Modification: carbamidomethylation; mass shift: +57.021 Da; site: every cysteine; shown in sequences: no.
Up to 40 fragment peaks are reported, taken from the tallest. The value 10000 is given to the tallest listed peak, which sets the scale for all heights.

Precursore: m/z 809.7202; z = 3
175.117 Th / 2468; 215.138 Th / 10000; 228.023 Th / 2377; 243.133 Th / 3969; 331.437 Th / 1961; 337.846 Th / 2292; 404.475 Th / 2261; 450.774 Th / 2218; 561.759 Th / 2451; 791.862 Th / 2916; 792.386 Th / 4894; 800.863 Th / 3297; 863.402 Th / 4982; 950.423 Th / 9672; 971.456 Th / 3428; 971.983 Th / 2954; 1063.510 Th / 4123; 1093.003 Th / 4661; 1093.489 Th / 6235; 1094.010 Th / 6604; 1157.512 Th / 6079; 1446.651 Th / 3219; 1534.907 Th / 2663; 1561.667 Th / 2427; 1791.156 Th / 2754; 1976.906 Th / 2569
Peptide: IEGGEVFLHNMHISPYEQGNR
Chance of being right: 90%
Modifications: none; Elemental formula: C106H159N31O33S; Mass error: -2.0 ppm; Explained intensity: 51%; Bond coverage: 8 of 20; Protein match: SsrA-binding protein (smpB, A0ABM5M134); Organism: Bacillus atrophaeus; Neutral mass: 2426.139 Da; Residues whose order the peaks leave open: G3-E5, V6-L8, H9-H12, P15-N20
Annotation: y1 at 175.117, a2 at 215.138, b2 at 243.133, y13(2+) at 791.862, y7 at 863.402, y8 at 950.423, y16(2+) at 971.456, y9 at 1063.510, y19(2+) at 1093.003, y20(2+) at 1157.512

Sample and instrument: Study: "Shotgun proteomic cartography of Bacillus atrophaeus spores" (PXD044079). The origin of the sample is Bacillus atrophaeus ATCC 9372. Conditions of this sample: strain: ATCC 9372; material: spores; extract: SDS-PAGE single band, trypsin digest. The proteins were cleaved with trypsin. Instrument of acquisition: Q Exactive HF.